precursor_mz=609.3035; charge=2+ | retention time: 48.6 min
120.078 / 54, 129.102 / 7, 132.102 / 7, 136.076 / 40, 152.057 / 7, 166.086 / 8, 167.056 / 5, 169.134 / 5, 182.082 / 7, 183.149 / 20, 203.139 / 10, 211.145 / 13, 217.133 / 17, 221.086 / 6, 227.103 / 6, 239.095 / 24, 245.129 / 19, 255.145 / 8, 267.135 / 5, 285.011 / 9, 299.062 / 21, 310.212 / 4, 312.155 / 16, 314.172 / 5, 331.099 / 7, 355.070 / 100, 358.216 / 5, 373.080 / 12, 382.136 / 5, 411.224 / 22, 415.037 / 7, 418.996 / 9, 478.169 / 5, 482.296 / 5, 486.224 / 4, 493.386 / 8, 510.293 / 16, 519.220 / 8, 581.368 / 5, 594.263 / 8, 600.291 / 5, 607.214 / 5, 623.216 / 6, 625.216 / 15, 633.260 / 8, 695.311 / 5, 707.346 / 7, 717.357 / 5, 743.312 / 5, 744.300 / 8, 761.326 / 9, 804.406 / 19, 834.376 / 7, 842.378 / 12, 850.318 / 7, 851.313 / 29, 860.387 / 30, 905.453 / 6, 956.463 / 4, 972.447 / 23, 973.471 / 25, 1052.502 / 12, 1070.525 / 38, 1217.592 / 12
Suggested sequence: FPIVQNHDTF, very strong, 99%
Chemical formula: C57H80N14O16
Precursor error: +3.9 ppm
Share of listed intensity explained: 34%
Protein match: Zinc finger protein 614 (ZNF614, Q8N883)
Protein positions: 121-130
Species: Homo sapiens
Neutral mass: 1216.592 Da
Stretches of unproven order: H7-D8
Ions assigned:
120.078 / 54 <immonium F>, 129.102 / 7 <n/a>, 132.102 / 7 <n/a>, 136.076 / 40 <n/a>, 152.057 / 7 <n/a>, 166.086 / 8 <y1>, 167.056 / 5 <n/a>, 169.134 / 5 <n/a>, 182.082 / 7 <n/a>, 183.149 / 20 <n/a>, 203.139 / 10 <n/a>, 211.145 / 13 <n/a>, 217.133 / 17 <a2>, 221.086 / 6 <n/a>, 227.103 / 6 <n/a>, 239.095 / 24 <n/a>, 245.129 / 19 <b2>, 255.145 / 8 <n/a>, 267.135 / 5 <y2>, 285.011 / 9 <n/a>, 299.062 / 21 <n/a>, 310.212 / 4 <int PIV>, 312.155 / 16 <n/a>, 314.172 / 5 <n/a>, 331.099 / 7 <n/a>, 355.070 / 100 <n/a>, 358.216 / 5 <b3>, 373.080 / 12 <n/a>, 382.136 / 5 <n/a>, 411.224 / 22 <n/a>, 415.037 / 7 <n/a>, 418.996 / 9 <n/a>, 478.169 / 5 <n/a>, 482.296 / 5 <n/a>, 486.224 / 4 <n/a>, 493.386 / 8 <n/a>, 510.293 / 16 <n/a>, 519.220 / 8 <y4>, 581.368 / 5 <n/a>, 594.263 / 8 <n/a>, 600.291 / 5 <precursor-H2O^2>, 607.214 / 5 <n/a>, 623.216 / 6 <n/a>, 625.216 / 15 <n/a>, 633.260 / 8 <y5>, 695.311 / 5 <n/a>, 707.346 / 7 <n/a>, 717.357 / 5 <n/a>, 743.312 / 5 <y6-H2O>, 744.300 / 8 <y6-NH3>, 761.326 / 9 <y6>, 804.406 / 19 <n/a>, 834.376 / 7 <n/a>, 842.378 / 12 <y7-H2O>, 850.318 / 7 <n/a>, 851.313 / 29 <n/a>, 860.387 / 30 <y7>, 905.453 / 6 <n/a>, 956.463 / 4 <y8-NH3>, 972.447 / 23 <n/a>, 973.471 / 25 <y8>, 1052.502 / 12 <b9>, 1070.525 / 38 <y9>, 1217.592 / 12 <precursor>

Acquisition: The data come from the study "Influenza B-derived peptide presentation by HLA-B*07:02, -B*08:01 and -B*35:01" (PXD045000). organism=Homo sapiens. The sample: strain: C1R.B*35:01; material: B-lymphoblastoid cells; genotype: transfected with HLA-B*35:01; treatment: uninfected; extract: HLA class I peptides immunopurified with W6/32 antibody; fraction: pool 1. Data were acquired on peptides that had not been treated with a protease. Recorded on Q Exactive.